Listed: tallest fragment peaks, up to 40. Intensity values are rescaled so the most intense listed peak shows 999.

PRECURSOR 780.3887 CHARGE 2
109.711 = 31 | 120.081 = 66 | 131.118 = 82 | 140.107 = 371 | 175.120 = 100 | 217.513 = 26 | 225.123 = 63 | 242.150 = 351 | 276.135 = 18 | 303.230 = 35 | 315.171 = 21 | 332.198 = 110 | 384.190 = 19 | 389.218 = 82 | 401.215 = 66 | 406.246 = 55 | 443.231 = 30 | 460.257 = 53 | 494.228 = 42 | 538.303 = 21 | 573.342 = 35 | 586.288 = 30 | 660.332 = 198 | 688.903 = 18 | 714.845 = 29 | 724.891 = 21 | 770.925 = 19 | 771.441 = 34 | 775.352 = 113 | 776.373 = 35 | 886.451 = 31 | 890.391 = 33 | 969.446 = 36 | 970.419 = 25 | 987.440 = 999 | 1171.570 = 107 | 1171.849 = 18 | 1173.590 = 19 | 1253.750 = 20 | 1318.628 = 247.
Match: IQFK[Propionyl]PDDGTTPER
Confidence in the match: probable
PTMs: propionylation on K4 | Monoisotopic mass: 1558.7627 Da | Backbone bonds with an ion: 8 of 12 | From protein: Far upstream element-binding protein 1 (FUBP1, Q96AE4) | Precursor neutral mass: 1558.763 Da
Peak labels: immonium F = 120.081; y1 = 175.120; b2-17 = 225.123; b2 = 242.150; internal QF = 276.135; internal FK[Propionyl] = 332.198; y3-17 = 384.190; b3 = 389.218; y3 = 401.215; internal QFK[Propionyl] = 460.257; y9(2+) = 494.228; b4 = 573.342; y10(2+) = 586.288; y6 = 660.332; y12-18(2+) = 714.845; y7 = 775.352; y8 = 890.391; y9-17 = 970.419; y9 = 987.440; y10 = 1171.570; y11 = 1318.628

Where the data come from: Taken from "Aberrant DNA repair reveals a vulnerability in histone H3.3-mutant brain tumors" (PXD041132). Taxon: Homo sapiens. Recorded for this sample: strain: U2OS; material: cells (histone gel bands from total extract). Cleavage enzyme: trypsin. The mass spectrometer used was Q Exactive HF, with HCD as the fragmentation method.